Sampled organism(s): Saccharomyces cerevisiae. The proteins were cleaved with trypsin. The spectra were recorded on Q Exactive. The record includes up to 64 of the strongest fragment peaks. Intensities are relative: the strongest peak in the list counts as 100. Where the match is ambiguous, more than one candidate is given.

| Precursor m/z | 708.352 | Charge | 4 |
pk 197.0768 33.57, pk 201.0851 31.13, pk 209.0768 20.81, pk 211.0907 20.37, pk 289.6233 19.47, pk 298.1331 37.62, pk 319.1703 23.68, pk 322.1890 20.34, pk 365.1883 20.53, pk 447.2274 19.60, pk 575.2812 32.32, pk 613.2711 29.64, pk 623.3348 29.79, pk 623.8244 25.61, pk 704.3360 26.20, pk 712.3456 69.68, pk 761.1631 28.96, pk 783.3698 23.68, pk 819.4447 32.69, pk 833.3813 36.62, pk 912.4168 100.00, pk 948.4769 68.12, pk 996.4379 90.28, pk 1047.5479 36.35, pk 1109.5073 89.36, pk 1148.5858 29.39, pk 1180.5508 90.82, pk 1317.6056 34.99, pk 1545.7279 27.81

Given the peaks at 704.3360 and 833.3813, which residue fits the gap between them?
A difference of 129.0453 is observed; it matches glutamate (E), residue mass 129.0426.

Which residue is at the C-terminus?
The residue is arginine (R).

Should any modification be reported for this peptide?
Yes. Modification list: oxidation on M4.

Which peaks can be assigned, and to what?
y3 +GSR (319.1703), y4 +Q (447.2274), y5 +Q (575.2812), y6 +E (704.3360), y7 +E (833.3813), y8 +Y (996.4379), y9 +I (1109.5073), y10 +A (1180.5508), y11 +H (1317.6056), y13 +DI (1545.7279), b3 +HLN (365.1883), b5 +M[Oxidation]T (613.2711), b6 +V (712.3456), b7 +A (783.3698), b8 +E (912.4168), b5-H2O 2+ (298.1331), int AE (201.0851)

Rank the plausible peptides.
HLNM[Oxidation]TVAELFLDIHAIYEEQQGSR
Confidence: almost certain

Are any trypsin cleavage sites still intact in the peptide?
Count: 0.

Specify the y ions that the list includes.
y3, y4, y5, y6, y7, y8, y9, y10, y11 and y13.

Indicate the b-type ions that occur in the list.
b3, b5, b6, b7 and b8.

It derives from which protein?
Transposon Ty1-DR6 Gag polyprotein (TY1A-DR6, P0CX70), residues 331 to 354; number of other genes with the same peptide: 45.